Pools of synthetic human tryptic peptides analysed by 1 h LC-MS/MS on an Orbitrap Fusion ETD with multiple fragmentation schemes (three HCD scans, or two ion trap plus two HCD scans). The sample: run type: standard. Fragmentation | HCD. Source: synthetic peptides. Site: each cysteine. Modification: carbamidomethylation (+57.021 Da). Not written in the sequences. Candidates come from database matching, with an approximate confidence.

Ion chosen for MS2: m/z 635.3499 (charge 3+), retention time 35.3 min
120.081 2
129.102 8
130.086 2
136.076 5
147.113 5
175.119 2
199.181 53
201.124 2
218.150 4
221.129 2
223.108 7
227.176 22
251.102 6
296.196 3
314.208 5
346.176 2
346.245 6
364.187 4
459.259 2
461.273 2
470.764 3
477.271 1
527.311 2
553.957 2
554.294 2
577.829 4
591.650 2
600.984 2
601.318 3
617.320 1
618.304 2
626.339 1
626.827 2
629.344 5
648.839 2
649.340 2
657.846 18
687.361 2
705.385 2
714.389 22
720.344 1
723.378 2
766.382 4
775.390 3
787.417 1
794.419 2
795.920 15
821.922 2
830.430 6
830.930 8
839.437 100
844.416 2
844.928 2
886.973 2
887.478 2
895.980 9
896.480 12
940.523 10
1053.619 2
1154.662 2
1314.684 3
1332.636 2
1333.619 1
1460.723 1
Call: LLSYLCTIPRPEDKAK
Confidence in the match: 99%
Error: +2.2 ppm; Share of listed intensity explained: 88%
Assignments: 129.102 = y1-18, 130.086 = y1-17, 136.076 = imm. Y, 147.113 = y1, 199.181 = a2, 201.124 = y2-17, 218.150 = y2, 223.108 = internal SY-28, 227.176 = b2, 251.102 = internal SY, 296.196 = b3-18, 314.208 = b3, 346.176 = internal LSY-18, 346.245 = y3, 364.187 = internal LSY, 459.259 = b4-18, 461.273 = y4, 470.764 = y8^2, 477.271 = b4, 527.311 = y9^2, 577.829 = y10^2, 629.344 = prec-18^3, 648.839 = y11-18^2, 649.340 = y11-18^2 isotope, 657.846 = y11^2, 705.385 = y12-18^2, 714.389 = y12^2, 723.378 = internal PRPEDK, 795.920 = y13^2, 830.430 = y14-18^2, 830.930 = y14-17^2, 839.437 = y14^2, 886.973 = y15-18^2, 887.478 = y15-18^2 isotope, 895.980 = y15^2, 896.480 = y15^2 isotope, 940.523 = y8, 1154.662 = y10, 1314.684 = y11